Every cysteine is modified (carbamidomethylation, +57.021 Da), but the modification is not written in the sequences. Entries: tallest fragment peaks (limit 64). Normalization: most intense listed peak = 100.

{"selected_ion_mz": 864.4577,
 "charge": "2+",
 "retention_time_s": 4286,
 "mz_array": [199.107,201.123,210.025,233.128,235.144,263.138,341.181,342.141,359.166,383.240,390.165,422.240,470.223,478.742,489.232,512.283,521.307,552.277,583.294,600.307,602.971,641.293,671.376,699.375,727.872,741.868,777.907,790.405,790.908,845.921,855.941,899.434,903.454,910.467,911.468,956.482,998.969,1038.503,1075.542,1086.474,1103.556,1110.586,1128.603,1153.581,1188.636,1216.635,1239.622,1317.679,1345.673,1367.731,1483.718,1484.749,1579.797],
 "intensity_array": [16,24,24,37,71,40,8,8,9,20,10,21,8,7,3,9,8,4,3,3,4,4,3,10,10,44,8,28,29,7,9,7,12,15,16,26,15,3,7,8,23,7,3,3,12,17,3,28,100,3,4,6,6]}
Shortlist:
1) SRDLQVAGEFLEHVK	secure
Mods: none
Chemical formula: C76H122N22O24
Precursor mass error: +0.4 ppm
Intensity explained: 42%
Cleavages seen: 8 of 14
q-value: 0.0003
Protein match: Complement component C9 (c9, A0A1S3LT49)
Location: 308-322
Protein's organism: Salmo salar
Observed mass: 1726.901 Da
Peak labels:
342.141 b3-NH3
359.166 b3
383.240 y3
478.742 b9++
512.283 y4
552.277 b10++
600.307 b5
699.375 b6
741.868 b13++
855.941 parent-NH3++
956.482 b9
1103.556 b10
1110.586 y10-H2O
1128.603 y10
1188.636 a11
1216.635 b11
1239.622 y11-NH3
1317.679 a12
1345.673 b12

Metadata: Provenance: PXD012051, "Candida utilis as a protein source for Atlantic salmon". Biological source: Salmo salar. Sample details: material: blood plasma. Peptides were generated by digestion with trypsin. Data were collected on Q Exactive.